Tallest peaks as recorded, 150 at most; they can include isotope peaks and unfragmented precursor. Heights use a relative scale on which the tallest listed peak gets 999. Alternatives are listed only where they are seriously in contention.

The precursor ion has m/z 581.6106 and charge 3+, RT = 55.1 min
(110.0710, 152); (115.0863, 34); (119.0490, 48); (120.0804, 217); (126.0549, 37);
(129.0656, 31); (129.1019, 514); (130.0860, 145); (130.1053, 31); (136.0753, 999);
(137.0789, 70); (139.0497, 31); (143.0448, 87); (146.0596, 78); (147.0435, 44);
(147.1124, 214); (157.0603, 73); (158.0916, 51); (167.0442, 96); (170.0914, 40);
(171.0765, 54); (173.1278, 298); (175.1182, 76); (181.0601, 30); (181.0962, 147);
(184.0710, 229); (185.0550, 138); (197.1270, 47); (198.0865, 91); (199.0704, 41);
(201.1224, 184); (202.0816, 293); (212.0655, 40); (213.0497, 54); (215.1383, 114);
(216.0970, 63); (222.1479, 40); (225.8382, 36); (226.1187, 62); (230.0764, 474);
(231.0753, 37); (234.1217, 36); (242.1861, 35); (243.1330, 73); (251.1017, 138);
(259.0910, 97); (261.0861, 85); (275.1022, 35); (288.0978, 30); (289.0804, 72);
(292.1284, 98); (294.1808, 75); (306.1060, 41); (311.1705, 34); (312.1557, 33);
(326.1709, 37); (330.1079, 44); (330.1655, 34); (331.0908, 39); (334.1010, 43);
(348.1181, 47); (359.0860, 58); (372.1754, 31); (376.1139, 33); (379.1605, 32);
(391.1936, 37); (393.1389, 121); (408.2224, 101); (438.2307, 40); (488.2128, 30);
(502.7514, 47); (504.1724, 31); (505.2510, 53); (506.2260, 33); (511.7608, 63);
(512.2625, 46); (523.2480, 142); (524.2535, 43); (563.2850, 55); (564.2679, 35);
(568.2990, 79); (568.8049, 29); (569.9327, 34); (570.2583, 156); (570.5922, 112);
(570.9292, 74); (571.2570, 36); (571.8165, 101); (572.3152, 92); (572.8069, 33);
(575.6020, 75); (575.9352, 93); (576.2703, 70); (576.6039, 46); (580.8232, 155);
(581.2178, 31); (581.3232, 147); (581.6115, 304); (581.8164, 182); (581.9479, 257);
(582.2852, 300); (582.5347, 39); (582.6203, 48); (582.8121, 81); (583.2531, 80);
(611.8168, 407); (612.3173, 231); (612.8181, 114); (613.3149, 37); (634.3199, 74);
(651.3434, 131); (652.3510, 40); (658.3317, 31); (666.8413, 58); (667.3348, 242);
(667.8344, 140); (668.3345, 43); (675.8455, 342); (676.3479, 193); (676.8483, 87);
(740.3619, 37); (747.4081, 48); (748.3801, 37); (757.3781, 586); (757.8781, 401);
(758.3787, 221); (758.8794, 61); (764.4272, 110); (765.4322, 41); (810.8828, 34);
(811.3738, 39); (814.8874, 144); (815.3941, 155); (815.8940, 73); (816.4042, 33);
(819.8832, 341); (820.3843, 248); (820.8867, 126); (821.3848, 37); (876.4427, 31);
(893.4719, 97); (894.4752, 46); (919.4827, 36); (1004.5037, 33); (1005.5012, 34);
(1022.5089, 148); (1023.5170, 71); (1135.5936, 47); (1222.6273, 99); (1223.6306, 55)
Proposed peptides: {"NDYQSIEELKDNFK": "99%"}
Modified residues: none | Elemental formula: C76H115N19O28 | Mass error: -3.4 ppm | Bond coverage: 13 of 13 | From protein: Bromodomain-containing protein 7 (BRD7, Q9NPI1) | Measured neutral mass: 1741.810 Da | Residues the ladder does not order: none
Fragment assignments: 147.1124: y1; 294.1808: y2; 408.2224: y3; 523.2480: y4; 651.3434: y5; 764.4272: y6; 893.4719: y7; 1022.5089: y8; 511.7608: y8^2+; 1135.5936: y9; 568.2990: y9^2+; 1222.6273: y10; 611.8168: y10^2+; 675.8455: y11^2+; 757.3781: y12^2+; 505.2510: y12^3+; 814.8874: y13^2+; 230.0764: b2; 393.1389: b3; 129.1019: y1-H2O; 130.0860: y1-NH3; 391.1936: y3-NH3; 506.2260: y4-NH3; 634.3199: y5-NH3; 876.4427: y7-NH3; 438.2307: y7-H2O^2+; 1004.5037: y8-H2O; 502.7514: y8-H2O^2+; 666.8413: y11-H2O^2+; 667.3348: y11-NH3^2+; 212.0655: b2-H2O; 213.0497: b2-NH3; 376.1139: b3-NH3; 504.1724: b4-NH3; 202.0816: a2; 575.6020: parent-H2O^3+; 575.9352: parent-NH3^3+; 581.6115: parent^3+; 173.1278: internal SI-CO; 198.0865: internal QS-H2O; 201.1224: internal SI; 215.1383: internal IE-CO; 216.0970: internal QS; 242.1861: internal LK; 243.1330: internal IE; 259.0910: internal EE; 292.1284: internal YQ; 312.1557: internal SIE-H2O; 330.1655: internal SIE; 372.1754: internal IEE; 379.1605: internal YQS; 120.0804: immonium F; 136.0753: immonium Y; 130.1053: y1-H2O iso1; 137.0789: immonium Y iso1; 512.2625: y8^2+ iso1; 524.2535: y4 iso1; 568.8049: y9^2+ iso1; 576.2703: parent-NH3^3+ iso1; 576.6039: parent-NH3^3+ iso2; 581.9479: parent^3+ iso1; 582.2852: parent^3+ iso2; 582.6203: parent^3+ iso3; 612.3173: y10^2+ iso1; 612.8181: y10^2+ iso2; 613.3149: y10^2+ iso3; 652.3510: y5 iso1; 667.8344: y11-NH3^2+ iso1; 668.3345: y11-NH3^2+ iso2; 676.3479: y11^2+ iso1; 676.8483: y11^2+ iso2; 757.8781: y12^2+ iso1; 758.3787: y12^2+ iso2; 758.8794: y12^2+ iso3; 765.4322: y6 iso1; 815.3941: y13^2+ iso1; 815.8940: y13^2+ iso2; 894.4752: y7 iso1; 1005.5012: y8-H2O iso1; 1023.5170: y8 iso1; 1223.6306: y10 iso1

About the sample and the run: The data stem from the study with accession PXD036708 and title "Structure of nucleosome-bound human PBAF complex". organism=Homo sapiens. Proteins were subjected to digestion with trypsin. The instrument was Q Exactive, and the fragmentation method was HCD.